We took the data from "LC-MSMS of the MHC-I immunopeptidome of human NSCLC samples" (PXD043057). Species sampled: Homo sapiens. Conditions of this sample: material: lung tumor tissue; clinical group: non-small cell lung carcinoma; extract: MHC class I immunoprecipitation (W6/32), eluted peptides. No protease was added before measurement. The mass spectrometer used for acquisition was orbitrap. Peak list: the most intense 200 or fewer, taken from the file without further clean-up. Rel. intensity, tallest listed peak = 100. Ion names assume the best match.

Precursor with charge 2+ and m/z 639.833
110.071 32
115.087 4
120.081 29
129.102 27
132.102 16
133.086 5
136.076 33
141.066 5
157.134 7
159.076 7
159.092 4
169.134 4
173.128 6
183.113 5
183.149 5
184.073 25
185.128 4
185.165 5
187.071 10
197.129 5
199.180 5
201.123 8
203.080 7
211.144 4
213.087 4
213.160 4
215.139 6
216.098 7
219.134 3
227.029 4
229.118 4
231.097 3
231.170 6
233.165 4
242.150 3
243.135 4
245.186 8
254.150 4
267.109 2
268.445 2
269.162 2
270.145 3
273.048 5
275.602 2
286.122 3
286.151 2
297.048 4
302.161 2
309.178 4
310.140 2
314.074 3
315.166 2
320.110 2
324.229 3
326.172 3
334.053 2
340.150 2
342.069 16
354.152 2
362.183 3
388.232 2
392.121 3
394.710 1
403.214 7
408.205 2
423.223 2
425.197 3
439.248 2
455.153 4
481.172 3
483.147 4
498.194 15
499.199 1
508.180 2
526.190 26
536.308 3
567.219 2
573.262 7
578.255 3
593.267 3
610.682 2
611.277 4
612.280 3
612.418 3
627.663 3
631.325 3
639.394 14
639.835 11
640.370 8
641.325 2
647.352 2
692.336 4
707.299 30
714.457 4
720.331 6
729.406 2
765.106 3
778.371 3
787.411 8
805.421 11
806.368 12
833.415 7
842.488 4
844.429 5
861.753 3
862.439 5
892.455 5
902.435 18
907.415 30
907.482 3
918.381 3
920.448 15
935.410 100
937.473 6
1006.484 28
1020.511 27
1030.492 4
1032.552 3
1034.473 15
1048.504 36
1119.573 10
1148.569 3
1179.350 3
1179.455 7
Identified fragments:
132.102,y_1 +L
245.186,y_2 +L
286.151,b_2 +RE
578.255,b_4 +YE
707.299,b_5 +E
354.152,b_5 2+
806.368,b_6 +V
935.410,b_7 +E
1034.473,b_8 +V
918.381,b_7-NH3
778.371,a_6
907.415,a_7
1006.484,a_8
631.325,prec-NH3 2+
639.835,prec 2+
136.076,imm Y
Candidate: REYEEVEVLL (confident, 99%)
PTMs: none | Intensity explained: 31% | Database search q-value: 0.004 | Protein's organism: Homo sapiens